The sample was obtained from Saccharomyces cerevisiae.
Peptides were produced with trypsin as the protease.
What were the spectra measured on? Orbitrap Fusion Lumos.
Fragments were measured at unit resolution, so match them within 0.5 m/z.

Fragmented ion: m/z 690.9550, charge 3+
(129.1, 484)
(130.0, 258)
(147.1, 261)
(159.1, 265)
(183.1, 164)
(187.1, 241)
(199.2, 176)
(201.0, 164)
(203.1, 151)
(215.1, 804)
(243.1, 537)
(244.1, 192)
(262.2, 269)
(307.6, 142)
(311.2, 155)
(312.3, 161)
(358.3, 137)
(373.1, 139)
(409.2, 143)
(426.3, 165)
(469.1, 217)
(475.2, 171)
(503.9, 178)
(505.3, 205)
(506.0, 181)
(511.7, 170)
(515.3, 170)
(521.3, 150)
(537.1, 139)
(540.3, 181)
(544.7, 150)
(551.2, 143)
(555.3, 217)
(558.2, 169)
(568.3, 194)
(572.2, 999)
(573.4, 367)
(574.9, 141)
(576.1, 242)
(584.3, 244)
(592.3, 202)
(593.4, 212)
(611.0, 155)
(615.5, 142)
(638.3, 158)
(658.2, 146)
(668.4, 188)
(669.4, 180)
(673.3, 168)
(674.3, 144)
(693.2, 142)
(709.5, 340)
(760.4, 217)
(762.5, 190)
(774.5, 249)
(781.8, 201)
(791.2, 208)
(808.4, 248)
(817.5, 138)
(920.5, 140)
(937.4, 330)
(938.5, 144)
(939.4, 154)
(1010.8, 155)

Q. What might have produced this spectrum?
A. IELS(+79.97)DDS(+79.97)DVEVHPNVDK
How sure: 99%
Alternative assignments: -

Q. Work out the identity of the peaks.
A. y1+ 147.1, y2+ 262.2, y4+ 475.2, y5+ 572.2, y6+ 709.5, y7+ 808.4, y8+ 937.4, b2+ 243.1, b5+ 638.3, y1-H2O+ 129.1, y5-NH3+ 555.3, y12-H3PO4++ 668.4, b5-H3PO4+ 540.3, a2+ 215.1, b8-H3PO4++ or y8++ 469.1, y5+ M+1 573.4, y8+ M+1 938.5